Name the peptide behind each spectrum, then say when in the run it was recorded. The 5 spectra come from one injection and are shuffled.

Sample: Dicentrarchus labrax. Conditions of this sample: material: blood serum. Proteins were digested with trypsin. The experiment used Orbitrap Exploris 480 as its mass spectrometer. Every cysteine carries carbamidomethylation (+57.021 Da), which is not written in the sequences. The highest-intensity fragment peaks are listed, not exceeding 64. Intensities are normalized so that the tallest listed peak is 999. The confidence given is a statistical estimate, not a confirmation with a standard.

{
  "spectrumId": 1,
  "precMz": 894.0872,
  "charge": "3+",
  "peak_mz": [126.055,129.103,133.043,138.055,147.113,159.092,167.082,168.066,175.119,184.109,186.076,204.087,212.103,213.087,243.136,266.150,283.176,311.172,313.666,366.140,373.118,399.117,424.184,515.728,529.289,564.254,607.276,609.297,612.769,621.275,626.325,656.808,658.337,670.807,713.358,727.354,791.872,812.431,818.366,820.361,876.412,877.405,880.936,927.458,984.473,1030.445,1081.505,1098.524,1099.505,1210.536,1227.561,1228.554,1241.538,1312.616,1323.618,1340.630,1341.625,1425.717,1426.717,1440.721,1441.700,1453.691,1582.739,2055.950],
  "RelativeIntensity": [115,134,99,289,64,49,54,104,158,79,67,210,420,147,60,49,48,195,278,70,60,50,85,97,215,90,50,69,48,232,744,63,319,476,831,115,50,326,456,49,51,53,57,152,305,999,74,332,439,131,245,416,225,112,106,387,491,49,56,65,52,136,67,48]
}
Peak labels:
mz,ion
175.119,y1+
626.325,y5+
313.666,y5++
713.358,y6+
812.431,y7+
927.458,y8+
984.473,y9+
1098.524,y10+
1227.561,y11+
529.289,b4+
658.337,b5+
818.366,b6+
1030.445,b8+
515.728,b8++
564.254,b9++
1241.538,b10+
621.275,b10++
1340.630,b11+
670.807,b11++
1453.691,b12+
727.354,b12++
1582.739,b13+
791.872,b13++
877.405,b15++
609.297,y5-NH3+
1081.505,y10-NH3+
1210.536,y11-NH3+
1323.618,y12-NH3+
612.769,b10-NH3++
133.043,a1+
1312.616,a11+
184.109,internal-PN-CO
212.103,internal-PN
213.087,internal-PD
243.136,internal-LE
311.172,internal-PNV
373.118,internal-CPD
424.184,internal-PDPN
1341.625,b11+ 13C
Top hit: CRIVECPDPNVLENGN[Deamidated]VSPPQER
Est. probability: 99%
Other contenders: n/a
Elution time: 53.9 minutes

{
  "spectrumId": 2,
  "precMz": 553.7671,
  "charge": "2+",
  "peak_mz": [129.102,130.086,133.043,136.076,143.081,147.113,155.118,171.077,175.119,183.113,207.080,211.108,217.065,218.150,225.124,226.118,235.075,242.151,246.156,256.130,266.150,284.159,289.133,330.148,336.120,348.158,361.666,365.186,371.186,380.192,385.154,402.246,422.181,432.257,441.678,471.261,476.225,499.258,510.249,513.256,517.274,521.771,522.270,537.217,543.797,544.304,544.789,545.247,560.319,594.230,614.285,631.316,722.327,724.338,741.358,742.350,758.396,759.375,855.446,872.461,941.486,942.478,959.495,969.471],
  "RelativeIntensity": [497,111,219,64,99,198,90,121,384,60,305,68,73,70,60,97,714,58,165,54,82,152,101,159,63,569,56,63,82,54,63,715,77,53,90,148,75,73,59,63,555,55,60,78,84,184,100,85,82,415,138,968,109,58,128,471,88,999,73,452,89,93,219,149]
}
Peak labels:
mz,ion
175.119,y1+
246.156,y2+
402.246,y4+
517.274,y5+
631.316,y6+
759.375,y7+
380.192,y7++
872.461,y8+
959.495,y9+
235.075,b2+
348.158,b3+
614.285,y6-NH3+
742.350,y7-NH3+
941.486,y9-H2O+
171.077,b2-CH4SO+
217.065,b2-H2O+
284.159,b3-CH4SO+
330.148,b3-H2O+
207.080,a2+
521.771,precursor-CH4SO++
242.151,internal-LQ
522.270,precursor-CH4SO++ 13C
Top hit: M[Oxidation]SLQNN[Deamidated]GVAR
Est. probability: 99%
Other contenders: n/a
Elution time: 19.2 minutes

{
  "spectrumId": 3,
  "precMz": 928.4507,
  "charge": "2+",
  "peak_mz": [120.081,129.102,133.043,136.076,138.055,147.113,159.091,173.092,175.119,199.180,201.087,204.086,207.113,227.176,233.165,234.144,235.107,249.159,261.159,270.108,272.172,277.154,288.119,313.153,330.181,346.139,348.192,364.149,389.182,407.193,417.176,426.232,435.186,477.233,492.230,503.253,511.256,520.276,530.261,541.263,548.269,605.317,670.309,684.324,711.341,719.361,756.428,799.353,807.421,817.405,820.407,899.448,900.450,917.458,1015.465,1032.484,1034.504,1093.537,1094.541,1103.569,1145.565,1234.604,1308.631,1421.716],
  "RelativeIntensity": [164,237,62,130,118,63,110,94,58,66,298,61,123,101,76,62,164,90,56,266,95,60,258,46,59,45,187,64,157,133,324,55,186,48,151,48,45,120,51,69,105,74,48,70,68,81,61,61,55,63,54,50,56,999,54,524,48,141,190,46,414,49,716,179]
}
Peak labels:
mz,ion
147.113,y1+
234.144,y2+
492.230,y4+
605.317,y5+
719.361,y6+
820.407,y7+
917.458,y8+
1032.484,y9+
1145.565,y10+
1308.631,y11+
1421.716,y12+
201.087,b2+
288.119,b3+
435.186,b4+
548.269,b5+
711.341,b6+
129.102,y1-H2O+
899.448,y8-H2O+
1015.465,y9-NH3+
270.108,b3-H2O+
417.176,b4-H2O+
530.261,b5-H2O+
173.092,a2+
407.193,a4+
520.276,a5+
207.113,internal-SF-CO
233.165,internal-FI-CO
235.107,internal-SF
249.159,internal-IY-CO
261.159,internal-FI
277.154,internal-IY
313.153,internal-PTN
330.181,internal-SFI-H2O
346.139,internal-Q[Deamidated]SF-H2O
348.192,internal-SFI
364.149,internal-Q[Deamidated]SF
426.232,internal-PTNI
477.233,internal-Q[Deamidated]SFI
511.256,internal-SFIY
684.324,internal-PTNIEE
120.081,F immonium
136.076,Y immonium
900.450,y8-H2O+ 13C
Top hit: AQ[Deamidated]SFIYIDPTNIEESK
Est. probability: 98%
Other contenders: n/a
Elution time: 79.9 minutes

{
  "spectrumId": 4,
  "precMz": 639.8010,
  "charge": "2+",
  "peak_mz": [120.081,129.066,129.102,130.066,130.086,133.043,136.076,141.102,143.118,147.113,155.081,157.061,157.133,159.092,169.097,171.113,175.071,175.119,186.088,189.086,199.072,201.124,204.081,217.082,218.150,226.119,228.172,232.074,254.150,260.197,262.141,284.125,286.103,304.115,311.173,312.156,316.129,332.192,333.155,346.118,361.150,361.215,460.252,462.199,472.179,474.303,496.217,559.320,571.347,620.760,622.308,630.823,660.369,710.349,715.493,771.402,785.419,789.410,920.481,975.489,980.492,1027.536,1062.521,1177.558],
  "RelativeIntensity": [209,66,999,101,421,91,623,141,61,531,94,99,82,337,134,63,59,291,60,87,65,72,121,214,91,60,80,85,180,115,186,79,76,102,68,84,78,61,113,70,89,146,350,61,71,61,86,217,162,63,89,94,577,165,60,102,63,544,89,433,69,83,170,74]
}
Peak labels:
mz,ion
175.119,y1+
460.252,y4+
559.320,y5+
660.369,y6+
789.410,y7+
975.489,y8+
1062.521,y9+
1177.558,y10+
217.082,b2+
304.115,b3+
771.402,y7-H2O+
199.072,b2-H2O+
286.103,b3-H2O+
472.179,b4-H2O+
189.086,a2+
159.092,W immonium
Top hit: TN[Deamidated]SWETVGVER
Est. probability: 99%
Other contenders: n/a
Elution time: 49.6 minutes

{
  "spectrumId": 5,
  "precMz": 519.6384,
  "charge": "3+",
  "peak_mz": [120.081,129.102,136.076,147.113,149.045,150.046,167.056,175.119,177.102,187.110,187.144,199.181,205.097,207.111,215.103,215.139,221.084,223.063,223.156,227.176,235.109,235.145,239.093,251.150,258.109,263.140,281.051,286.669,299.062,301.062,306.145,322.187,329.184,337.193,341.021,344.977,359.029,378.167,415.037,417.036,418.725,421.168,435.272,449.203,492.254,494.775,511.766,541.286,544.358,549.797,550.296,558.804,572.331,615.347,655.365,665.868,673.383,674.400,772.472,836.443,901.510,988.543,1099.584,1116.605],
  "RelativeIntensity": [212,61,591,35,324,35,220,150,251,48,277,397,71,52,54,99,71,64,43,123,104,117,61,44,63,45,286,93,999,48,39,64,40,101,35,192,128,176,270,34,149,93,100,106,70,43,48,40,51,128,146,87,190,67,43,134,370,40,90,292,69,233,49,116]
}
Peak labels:
mz,ion
175.119,y1+
544.358,y4+
772.472,y6+
901.510,y7+
988.543,y8+
494.775,y8++
1116.605,y9+
558.804,y9++
615.347,y10++
665.868,y11++
227.176,b2+
1099.584,y9-NH3+
549.797,y9-H2O++
550.296,y9-NH3++
199.181,a2+
329.184,internal-LQS
Top hit: IITLQSQ[Deamidated]VEQLKR
Est. probability: 99%
Other contenders: n/a
Elution time: 57.2 minutes